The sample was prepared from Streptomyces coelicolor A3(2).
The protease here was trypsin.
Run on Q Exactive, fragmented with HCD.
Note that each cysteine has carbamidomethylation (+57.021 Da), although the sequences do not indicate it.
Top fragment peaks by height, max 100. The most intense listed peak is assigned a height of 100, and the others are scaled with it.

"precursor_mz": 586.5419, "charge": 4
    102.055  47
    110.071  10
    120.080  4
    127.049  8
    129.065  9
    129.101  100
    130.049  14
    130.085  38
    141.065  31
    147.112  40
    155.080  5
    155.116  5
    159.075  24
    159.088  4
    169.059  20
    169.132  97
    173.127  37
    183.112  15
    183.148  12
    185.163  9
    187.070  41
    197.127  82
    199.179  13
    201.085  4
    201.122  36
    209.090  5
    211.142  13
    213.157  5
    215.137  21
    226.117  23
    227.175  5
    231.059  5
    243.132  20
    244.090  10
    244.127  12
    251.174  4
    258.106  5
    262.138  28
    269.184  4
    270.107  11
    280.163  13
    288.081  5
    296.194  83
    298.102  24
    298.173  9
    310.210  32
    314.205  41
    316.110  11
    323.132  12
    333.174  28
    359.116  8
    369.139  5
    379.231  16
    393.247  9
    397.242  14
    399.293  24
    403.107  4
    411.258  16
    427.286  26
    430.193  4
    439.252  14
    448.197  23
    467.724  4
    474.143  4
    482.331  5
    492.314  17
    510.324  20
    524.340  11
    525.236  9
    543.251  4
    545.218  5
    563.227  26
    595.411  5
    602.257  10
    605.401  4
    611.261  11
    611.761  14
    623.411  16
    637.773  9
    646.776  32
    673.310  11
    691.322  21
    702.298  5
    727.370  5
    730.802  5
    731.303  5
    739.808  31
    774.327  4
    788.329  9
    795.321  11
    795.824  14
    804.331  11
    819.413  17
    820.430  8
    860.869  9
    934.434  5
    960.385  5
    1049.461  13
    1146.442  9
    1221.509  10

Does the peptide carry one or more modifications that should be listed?
No, nothing to report.

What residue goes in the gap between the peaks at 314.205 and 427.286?
The peaks are 113.081 apart, matching leucine or isoleucine (L/I) with residue mass 113.084.

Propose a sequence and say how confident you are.
LSLIPVIEGEAGDDDKKDDADK
P(correct): 99%
Other candidates: none

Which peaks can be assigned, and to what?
{"Imm-E": 102.055, "internal-AG": 129.065, "y1-H2O": 129.101, "y1-NH3": 130.085, "y1": 147.112, "internal-EG-CO": 159.075, "internal-EG-H2O": 169.059, "internal-PV-CO": 169.132, "a2": 173.127, "b2-H2O": 183.112, "internal-IP-CO": 183.148, "internal-VI-CO": 185.163, "internal-EG": 187.070, "internal-PV": 197.127, "internal-LI-CO": 199.179, "internal-EA": 201.085, "b2": 201.122, "internal-IP": 211.142, "internal-VI": 213.157, "internal-IE-CO": 215.137, "internal-LI": 227.175, "internal-DD": 231.059, "internal-IE": 243.132, "internal-AGD": 244.090, "y2-H2O": 244.127, "internal-GEA": 258.106, "y2": 262.138, "internal-GDD": 288.081, "b3-H2O": 296.194, "internal-EGE-H2O": 298.102, "internal-IPV": 310.210, "b3": 314.205, "internal-EGE": 316.110, "y3": 333.174, "internal-AGDD": 359.116, "a4": 399.293, "internal-GDDD": 403.107, "internal-SLIP": 411.258, "b4": 427.286, "y4-H2O": 430.193, "internal-PVIE": 439.252, "y4": 448.197, "y8²⁺": 467.724, "b5": 524.340, "y9²⁺": 525.236, "y5-H2O": 545.218, "y5": 563.227, "a6": 595.411, "y11-H2O²⁺": 602.257, "b6-H2O": 605.401, "y11²⁺": 611.261, "y11²⁺ 13C": 611.761, "b6": 623.411, "y12-H2O²⁺": 637.773, "y12²⁺": 646.776, "y6-H2O": 673.310, "y6": 691.322, "y13-H2O²⁺": 702.298, "y14-H2O²⁺": 730.802, "y14-NH3²⁺": 731.303, "y14²⁺": 739.808, "y15-H2O²⁺": 795.321, "y15-NH3²⁺": 795.824, "y15²⁺": 804.331, "y7": 819.413, "y16²⁺": 860.869, "y8": 934.434, "y9": 1049.461, "y11": 1221.509}

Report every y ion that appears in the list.
y1, y2, y3, y4, y5, y6, y7, y8, y9, y11, y12, y14, y15 and y16.

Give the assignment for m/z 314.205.
The ion at m/z 314.205 is b3, corresponding to the first 3 residues (LSL), charge 1+.